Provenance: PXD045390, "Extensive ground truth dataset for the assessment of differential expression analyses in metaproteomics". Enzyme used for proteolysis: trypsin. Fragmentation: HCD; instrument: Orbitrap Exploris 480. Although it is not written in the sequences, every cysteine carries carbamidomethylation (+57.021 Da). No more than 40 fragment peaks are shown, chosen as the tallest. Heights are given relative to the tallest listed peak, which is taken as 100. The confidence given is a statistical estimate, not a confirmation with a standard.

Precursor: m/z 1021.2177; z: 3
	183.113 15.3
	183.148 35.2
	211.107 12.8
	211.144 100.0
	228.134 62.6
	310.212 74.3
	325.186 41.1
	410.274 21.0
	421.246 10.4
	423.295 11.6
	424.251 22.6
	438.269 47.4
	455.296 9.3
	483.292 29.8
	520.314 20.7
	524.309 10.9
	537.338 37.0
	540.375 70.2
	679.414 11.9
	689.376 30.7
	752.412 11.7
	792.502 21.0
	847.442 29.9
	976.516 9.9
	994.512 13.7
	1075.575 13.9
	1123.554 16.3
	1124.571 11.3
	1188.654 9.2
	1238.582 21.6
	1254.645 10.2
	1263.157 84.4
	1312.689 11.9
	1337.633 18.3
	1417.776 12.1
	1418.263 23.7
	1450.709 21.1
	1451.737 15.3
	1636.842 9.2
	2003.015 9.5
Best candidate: INPLVPVDLVIDHSVIVDEFGTPQAFAR (good, 90%)
Modifications: none
Elemental formula: C141H221N35O41
Monoisotopic mass: 3060.6284 Da
Matched intensity: 69%
Bonds covered: 11 of 27
Residues the ladder does not order: I1-N2, P6-H13, S14-I16, G21-T22, P23-R28
Peak labels:
ion	m/z
y6	689.376
y8	847.442
y9	994.512
y10	1123.554
y11	1238.582
y12	1337.633
y15	1636.842
y23(2+)	1263.157
y24(2+)	1312.689
b2	228.134
b3	325.186
b4	438.269
b5	537.338
y23-NH3(2+)	1254.645
b2-NH3	211.107
b4-NH3	421.246
b5-NH3	520.314
a4	410.274
internal PL-CO	183.148
internal PL	211.144
internal PLV	310.212
internal PVDLV	524.309